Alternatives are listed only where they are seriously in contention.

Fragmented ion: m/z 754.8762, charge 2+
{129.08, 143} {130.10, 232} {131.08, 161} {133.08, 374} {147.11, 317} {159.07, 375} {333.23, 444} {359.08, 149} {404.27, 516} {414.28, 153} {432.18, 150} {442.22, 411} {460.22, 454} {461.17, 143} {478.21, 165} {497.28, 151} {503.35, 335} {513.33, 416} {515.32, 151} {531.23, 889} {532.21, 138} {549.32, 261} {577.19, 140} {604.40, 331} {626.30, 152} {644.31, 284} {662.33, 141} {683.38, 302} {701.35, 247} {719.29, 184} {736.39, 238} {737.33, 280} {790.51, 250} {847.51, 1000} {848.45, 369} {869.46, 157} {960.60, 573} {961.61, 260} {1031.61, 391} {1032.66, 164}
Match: KVMGFVGQDDVLSN (0.85)
PTMs: none
Elemental formula: C65H105N17O22S
Calculated mass: 1507.7341 Da
Share of listed intensity explained: 28%
Backbone bonds with an ion: 5 of 13
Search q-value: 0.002
Peptide ends: one end was not made by the enzyme
Residues the ladder does not order: K1-M3, G4-G7, Q8-D10, L12-S13
Peaks accounted for: 133.08 = y1; 333.23 = y3; 359.08 = b3; 414.28 = y4-H2O; 432.18 = y4; 644.31 = b6-H2O or y6-H2O; 662.33 = y6 or b6; 701.35 = b7-H2O; 719.29 = b7; 790.51 = y7; 847.51 = y8 or b8

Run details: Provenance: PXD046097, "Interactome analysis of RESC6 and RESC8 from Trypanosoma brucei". Origin (species): Trypanosoma brucei. Proteolysis was carried out with trypsin. Run on Orbitrap Fusion Lumos, fragmented with HCD. Fragment tolerance: 0.5 m/z.